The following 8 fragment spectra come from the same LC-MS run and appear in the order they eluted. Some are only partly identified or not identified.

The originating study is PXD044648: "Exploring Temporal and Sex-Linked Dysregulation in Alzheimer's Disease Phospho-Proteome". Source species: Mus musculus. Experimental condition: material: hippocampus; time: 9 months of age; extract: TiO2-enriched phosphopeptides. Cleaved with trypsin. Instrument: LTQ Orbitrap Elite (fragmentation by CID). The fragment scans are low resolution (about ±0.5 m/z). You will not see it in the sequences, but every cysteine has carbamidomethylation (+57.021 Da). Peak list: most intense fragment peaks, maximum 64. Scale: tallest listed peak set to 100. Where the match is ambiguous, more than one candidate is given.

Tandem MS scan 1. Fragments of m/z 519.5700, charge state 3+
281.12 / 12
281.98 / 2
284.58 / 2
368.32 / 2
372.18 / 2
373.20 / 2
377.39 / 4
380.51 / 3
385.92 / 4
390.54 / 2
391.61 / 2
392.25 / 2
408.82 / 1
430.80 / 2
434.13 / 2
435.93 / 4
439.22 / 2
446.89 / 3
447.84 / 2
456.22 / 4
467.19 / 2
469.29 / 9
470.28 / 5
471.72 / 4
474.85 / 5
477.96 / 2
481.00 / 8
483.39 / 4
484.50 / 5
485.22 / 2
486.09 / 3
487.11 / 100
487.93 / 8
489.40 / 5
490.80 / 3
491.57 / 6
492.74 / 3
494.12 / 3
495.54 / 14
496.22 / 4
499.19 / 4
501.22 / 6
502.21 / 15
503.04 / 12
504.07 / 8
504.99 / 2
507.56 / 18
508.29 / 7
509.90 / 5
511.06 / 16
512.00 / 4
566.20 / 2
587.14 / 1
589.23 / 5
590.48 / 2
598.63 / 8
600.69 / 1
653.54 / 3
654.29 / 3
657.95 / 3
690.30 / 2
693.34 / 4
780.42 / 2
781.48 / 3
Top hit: RTSEDTSSGS(ph)PPKK
Assignment confidence: 0.80
Other possibilities: RTSEDTSS(ph)GSPPKK (confidence 0.05)
Peak identities (top candidate): {"469.29": "y4", "487.11": "precursor-H3PO4 3+", "495.54": "b10-H3PO4 2+", "589.23": "b5", "690.30": "b6", "693.34": "y6"}

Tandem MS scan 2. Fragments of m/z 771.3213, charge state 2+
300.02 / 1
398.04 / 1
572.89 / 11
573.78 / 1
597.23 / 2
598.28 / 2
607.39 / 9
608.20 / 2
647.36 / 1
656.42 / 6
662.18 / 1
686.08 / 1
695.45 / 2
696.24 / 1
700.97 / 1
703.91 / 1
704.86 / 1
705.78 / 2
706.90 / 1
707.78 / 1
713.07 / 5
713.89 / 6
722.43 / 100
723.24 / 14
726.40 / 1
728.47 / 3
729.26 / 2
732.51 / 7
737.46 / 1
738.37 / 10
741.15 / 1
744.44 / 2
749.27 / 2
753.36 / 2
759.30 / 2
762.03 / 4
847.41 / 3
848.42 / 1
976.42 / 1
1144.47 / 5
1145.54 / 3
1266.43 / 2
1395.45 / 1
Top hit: TES(ph)PAEGKEQEEK
Assignment confidence: 0.99
Peak identities: {"300.02": "b3-H3PO4", "572.89": "y10 2+", "597.23": "b6-H3PO4", "607.39": "y11-H3PO4 2+", "656.42": "y11 2+", "695.45": "b6", "722.43": "precursor-H3PO4 2+", "847.41": "y7", "848.42": "y7 isotope", "1144.47": "y10", "1145.54": "y10 isotope"}

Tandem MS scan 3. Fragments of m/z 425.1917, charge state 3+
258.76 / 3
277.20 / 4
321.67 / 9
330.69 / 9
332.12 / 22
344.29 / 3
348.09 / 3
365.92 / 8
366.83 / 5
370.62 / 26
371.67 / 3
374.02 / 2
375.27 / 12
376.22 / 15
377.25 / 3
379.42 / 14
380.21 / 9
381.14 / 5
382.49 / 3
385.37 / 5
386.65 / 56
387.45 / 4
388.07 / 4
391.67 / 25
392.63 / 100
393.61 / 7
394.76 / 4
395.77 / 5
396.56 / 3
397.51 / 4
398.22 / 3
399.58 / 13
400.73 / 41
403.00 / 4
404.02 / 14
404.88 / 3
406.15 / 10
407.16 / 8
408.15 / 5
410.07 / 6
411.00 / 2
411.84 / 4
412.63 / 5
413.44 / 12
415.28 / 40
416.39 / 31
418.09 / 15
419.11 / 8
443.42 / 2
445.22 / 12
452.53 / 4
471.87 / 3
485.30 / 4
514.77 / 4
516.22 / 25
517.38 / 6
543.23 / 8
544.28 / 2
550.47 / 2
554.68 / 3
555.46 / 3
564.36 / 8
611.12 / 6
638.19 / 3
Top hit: RGS(ph)ETM(ox)AGAAVK
Assignment confidence: 0.90
Other possibilities: RGSET(ph)M(ox)AGAAVK (confidence 0.10)
Peak identities (top candidate): {"330.69": "b6-H3PO4 2+", "332.12": "y7 2+", "392.63": "precursor-H3PO4 3+", "406.15": "b7-H2O 2+", "415.28": "b7 2+", "445.22": "y5", "516.22": "y6", "517.38": "y6 isotope", "611.12": "b5"}

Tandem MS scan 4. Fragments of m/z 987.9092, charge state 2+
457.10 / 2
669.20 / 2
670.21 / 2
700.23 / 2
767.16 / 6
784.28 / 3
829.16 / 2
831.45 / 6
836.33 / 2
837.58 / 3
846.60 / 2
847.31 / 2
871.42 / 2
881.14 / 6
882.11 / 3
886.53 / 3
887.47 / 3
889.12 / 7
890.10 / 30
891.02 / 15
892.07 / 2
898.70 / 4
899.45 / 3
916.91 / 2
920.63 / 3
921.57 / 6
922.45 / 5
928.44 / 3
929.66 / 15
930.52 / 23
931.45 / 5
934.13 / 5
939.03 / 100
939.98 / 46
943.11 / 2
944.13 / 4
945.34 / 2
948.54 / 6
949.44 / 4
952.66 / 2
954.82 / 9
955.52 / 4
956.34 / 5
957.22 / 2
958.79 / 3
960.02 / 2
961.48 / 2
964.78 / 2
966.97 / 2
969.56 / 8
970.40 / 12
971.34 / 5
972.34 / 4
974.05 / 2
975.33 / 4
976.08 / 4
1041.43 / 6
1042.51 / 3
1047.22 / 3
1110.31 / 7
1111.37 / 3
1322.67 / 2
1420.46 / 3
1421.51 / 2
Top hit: SPERTEEVLS(ph)PDGS(ph)PSK
Assignment confidence: 0.85
Other possibilities: SPERTEEVLS(ph)PDGSPS(ph)K (confidence 0.15)
Peak identities (top candidate): {"457.10": "y5-H3PO4", "669.20": "y7-H3PO4", "700.23": "b6", "767.16": "y7", "829.16": "b7", "836.33": "y8-H3PO4", "928.44": "b8", "934.13": "y8", "939.03": "precursor-H3PO4 2+", "1041.43": "b9", "1042.51": "b9 isotope", "1047.22": "y9", "1110.31": "b10-H3PO4", "1111.37": "b10-H3PO4 isotope", "1322.67": "b12-H3PO4", "1420.46": "b12", "1421.51": "b12 isotope"}

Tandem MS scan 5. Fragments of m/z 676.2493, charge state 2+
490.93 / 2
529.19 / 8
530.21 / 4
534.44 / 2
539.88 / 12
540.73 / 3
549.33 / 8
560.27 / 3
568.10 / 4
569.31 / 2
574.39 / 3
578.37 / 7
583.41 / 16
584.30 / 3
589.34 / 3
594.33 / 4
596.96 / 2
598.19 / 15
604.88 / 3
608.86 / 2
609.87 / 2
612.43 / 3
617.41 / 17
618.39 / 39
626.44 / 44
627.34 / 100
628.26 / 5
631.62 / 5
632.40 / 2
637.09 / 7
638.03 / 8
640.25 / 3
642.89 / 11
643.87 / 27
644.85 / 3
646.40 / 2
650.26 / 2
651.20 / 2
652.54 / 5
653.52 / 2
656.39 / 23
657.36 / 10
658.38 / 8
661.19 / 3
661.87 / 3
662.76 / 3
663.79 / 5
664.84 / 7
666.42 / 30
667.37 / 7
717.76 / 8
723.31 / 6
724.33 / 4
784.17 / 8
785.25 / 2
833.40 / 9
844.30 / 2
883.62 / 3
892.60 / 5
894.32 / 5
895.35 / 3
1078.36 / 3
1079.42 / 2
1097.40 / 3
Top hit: SS(ph)PSES(ph)PLMEK
Assignment confidence: 0.65
Other possibilities: S(ph)SPSES(ph)PLMEK (confidence 0.15); SSPS(ph)ES(ph)PLMEK (confidence 0.10)
Peak identities (top candidate): {"549.33": "y9 2+", "568.10": "b5", "617.41": "y5", "627.34": "precursor-H3PO4 2+", "637.09": "b6-H3PO4", "784.17": "y6", "785.25": "y6 isotope", "1097.40": "y9"}

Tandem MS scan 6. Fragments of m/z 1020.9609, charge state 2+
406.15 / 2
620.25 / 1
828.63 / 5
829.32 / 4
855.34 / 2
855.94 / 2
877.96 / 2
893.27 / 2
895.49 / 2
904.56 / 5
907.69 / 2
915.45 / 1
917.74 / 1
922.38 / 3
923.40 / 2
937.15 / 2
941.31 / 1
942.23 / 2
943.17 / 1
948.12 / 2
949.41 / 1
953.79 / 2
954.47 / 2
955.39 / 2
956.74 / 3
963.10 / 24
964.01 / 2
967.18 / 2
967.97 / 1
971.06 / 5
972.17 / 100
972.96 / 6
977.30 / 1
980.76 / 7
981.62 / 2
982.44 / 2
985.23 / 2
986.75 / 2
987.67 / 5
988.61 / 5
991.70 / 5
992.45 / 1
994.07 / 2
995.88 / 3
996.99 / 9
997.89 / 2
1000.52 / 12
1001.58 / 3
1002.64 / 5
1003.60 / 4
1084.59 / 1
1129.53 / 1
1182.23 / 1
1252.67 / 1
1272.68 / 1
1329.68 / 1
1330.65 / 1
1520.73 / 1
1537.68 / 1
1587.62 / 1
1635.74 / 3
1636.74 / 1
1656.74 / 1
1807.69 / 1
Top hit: SAKS(ph)EESLTSLHAVDGDSK
Assignment confidence: 0.85
Other possibilities: S(ph)AKSEESLTSLHAVDGDSK (confidence 0.05); SAKSEES(ph)LTSLHAVDGDSK (confidence 0.05)
Peak identities (top candidate): {"828.63": "y8", "893.27": "y17-H3PO4 2+", "904.56": "b17 2+", "915.45": "b9-H3PO4", "972.17": "precursor-H3PO4 2+", "1002.64": "b10-H3PO4", "1003.60": "b10-H3PO4 isotope", "1252.67": "b12-H3PO4", "1537.68": "b15-H3PO4", "1635.74": "b15", "1636.74": "b15 isotope", "1656.74": "y16-H3PO4"}

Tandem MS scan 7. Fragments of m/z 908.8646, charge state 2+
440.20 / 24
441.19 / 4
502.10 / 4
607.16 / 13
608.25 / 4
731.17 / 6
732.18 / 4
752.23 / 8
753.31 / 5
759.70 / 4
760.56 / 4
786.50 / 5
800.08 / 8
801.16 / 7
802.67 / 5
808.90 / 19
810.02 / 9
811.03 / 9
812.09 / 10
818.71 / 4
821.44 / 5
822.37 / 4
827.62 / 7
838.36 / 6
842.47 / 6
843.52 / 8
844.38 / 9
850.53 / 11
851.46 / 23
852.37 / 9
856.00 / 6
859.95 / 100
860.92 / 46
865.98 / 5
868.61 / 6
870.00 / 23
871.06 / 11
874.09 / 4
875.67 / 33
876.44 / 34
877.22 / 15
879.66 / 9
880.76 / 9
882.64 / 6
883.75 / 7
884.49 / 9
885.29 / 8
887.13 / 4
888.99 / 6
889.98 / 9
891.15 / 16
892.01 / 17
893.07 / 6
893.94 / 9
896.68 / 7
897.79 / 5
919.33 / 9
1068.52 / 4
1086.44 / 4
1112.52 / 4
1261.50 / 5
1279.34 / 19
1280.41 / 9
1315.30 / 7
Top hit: AELGMNDS(ph)PSQS(ph)PPVK
Assignment confidence: 0.95
Peak identities: {"440.20": "y4", "441.19": "y4 isotope", "502.10": "b5", "607.16": "y5", "608.25": "y5 isotope", "731.17": "b7", "752.23": "y13 2+", "808.90": "y14 2+", "821.44": "y8-H3PO4", "859.95": "precursor-H3PO4 2+", "919.33": "y8", "1086.44": "y9", "1112.52": "b11-H3PO4", "1279.34": "b12-H3PO4", "1280.41": "b12-H3PO4 isotope", "1315.30": "y11"}

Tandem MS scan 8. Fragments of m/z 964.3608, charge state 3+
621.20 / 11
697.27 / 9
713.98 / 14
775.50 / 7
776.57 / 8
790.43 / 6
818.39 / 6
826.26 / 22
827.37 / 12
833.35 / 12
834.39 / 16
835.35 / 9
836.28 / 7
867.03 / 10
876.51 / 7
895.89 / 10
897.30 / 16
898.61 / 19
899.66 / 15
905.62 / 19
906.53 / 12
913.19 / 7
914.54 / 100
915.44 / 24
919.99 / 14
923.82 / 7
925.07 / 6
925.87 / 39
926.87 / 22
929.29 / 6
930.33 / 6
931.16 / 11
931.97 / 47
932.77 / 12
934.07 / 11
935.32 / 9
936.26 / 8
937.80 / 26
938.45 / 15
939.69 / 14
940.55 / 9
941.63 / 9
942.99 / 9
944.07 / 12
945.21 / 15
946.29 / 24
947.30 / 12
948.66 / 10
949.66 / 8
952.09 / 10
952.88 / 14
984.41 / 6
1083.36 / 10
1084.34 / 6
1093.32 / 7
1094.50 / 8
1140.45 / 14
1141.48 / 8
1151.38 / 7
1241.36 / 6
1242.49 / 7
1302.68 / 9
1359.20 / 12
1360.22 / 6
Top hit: VQEAQDS(ph)DS(ph)DTEGGATGGEAEM(ox)DFLR
Assignment confidence: 0.60
Other possibilities: VQEAQDS(ph)DSDT(ph)EGGATGGEAEM(ox)DFLR (confidence 0.20); VQEAQDSDS(ph)DT(ph)EGGATGGEAEM(ox)DFLR (confidence 0.05)
Peak identities (top candidate): {"621.20": "y11 2+", "697.27": "y5", "713.98": "y14 2+", "790.43": "b14 2+", "826.26": "y6", "895.89": "b17-H2O 2+", "897.30": "y7", "931.97": "precursor-H3PO4 3+", "948.66": "b19-H3PO4 2+", "984.41": "b20-H3PO4 2+", "1083.36": "y9", "1084.34": "y9 isotope", "1140.45": "y10", "1141.48": "y10 isotope", "1241.36": "y11", "1302.68": "b24 2+", "1359.20": "b25 2+"}